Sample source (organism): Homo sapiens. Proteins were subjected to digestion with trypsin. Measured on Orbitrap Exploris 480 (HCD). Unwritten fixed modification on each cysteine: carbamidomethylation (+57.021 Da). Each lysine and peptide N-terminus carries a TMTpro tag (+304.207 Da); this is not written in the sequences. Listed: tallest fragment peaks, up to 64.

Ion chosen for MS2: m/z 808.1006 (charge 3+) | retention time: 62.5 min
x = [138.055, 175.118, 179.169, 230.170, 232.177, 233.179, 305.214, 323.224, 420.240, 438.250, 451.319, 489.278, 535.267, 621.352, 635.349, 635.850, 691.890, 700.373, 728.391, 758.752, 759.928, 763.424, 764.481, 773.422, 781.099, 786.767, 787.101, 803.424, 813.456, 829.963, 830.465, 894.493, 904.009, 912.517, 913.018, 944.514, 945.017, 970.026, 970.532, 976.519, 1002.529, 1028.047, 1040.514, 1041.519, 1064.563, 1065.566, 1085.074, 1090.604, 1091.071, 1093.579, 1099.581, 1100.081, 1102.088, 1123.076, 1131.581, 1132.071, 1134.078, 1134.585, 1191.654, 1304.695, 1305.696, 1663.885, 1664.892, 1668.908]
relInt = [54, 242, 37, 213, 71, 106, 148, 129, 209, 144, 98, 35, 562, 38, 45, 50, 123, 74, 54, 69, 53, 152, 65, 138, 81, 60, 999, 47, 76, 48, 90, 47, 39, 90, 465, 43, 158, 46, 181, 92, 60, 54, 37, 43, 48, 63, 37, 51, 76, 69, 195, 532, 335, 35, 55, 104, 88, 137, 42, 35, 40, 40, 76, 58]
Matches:
#1 DN(+0.98)SKNTLYLQM(+15.99)NSLR, probability 0.98
Elemental formula: C91[13C]14H174N24[15N]4O34S; Calculated mass: 2421.2819 Da; Backbone bonds with an ion: 8 of 14; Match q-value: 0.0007
What each peak is:
m/z 175.118: y1
m/z 305.214: intact tag
m/z 420.240: b1
m/z 489.278: y4
m/z 535.267: b2
m/z 635.349: b6^2
m/z 635.850: b6^2+i
m/z 691.890: b7^2
m/z 700.373: y6-CH4SO
m/z 773.422: b8^2
m/z 786.767: precursor-CH4SO^3
m/z 813.456: y7-CH4SO
m/z 829.963: b9^2
m/z 830.465: b9^2+i
m/z 912.517: y13-CH4SO^2
m/z 944.514: y13^2
m/z 976.519: y8-CH4SO
m/z 1040.514: y8
m/z 1041.519: y8+i
m/z 1304.695: y11-CH4SO
m/z 1305.696: y11-CH4SO+i